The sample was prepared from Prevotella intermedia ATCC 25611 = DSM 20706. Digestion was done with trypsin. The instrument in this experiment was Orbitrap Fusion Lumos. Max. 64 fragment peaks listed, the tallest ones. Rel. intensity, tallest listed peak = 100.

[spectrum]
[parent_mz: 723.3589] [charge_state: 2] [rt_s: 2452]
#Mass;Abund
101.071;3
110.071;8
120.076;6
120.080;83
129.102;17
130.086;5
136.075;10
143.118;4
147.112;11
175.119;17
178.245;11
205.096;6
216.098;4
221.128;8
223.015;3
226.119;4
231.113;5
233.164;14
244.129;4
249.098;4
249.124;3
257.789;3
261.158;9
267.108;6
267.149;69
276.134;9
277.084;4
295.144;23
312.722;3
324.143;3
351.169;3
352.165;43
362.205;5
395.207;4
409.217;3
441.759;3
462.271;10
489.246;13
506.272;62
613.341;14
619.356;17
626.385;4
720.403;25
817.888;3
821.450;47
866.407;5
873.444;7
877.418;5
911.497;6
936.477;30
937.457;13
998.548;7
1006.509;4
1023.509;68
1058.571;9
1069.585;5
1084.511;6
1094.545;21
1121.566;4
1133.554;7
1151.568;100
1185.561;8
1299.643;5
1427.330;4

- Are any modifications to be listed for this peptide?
  No modifications to list.

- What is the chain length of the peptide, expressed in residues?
  A total of 13 residues.

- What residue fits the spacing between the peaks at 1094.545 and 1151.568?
  Gap 57.023: glycine (G), residue mass 57.021.

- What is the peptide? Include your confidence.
  FFGASDTTLPYAR (very high, 99%)

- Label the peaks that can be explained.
  - 175.119: y1
- 409.217: y3
- 506.272: y4
- 619.356: y5
- 720.403: y6
- 821.450: y7
- 936.477: y8
- 1023.509: y9
- 1094.545: y10
- 1151.568: y11
- 295.144: b2
- 352.165: b3
- 489.246: y4-NH3
- 1133.554: y11-H2O
- 267.149: a2
- 205.096: int(FG)
- 216.098: int(GAS)
- 276.134: int(FGA)
- 120.080: immonium F
- 136.075: immonium Y
Another precursor seems to contribute: IFTFAEQM(ox)PAFK, 2+, precursor 723.36. Ions: y1 147.112, b2 261.158, b3 362.205, y4 462.271, y7 866.407, y9 1084.511, y10 1185.561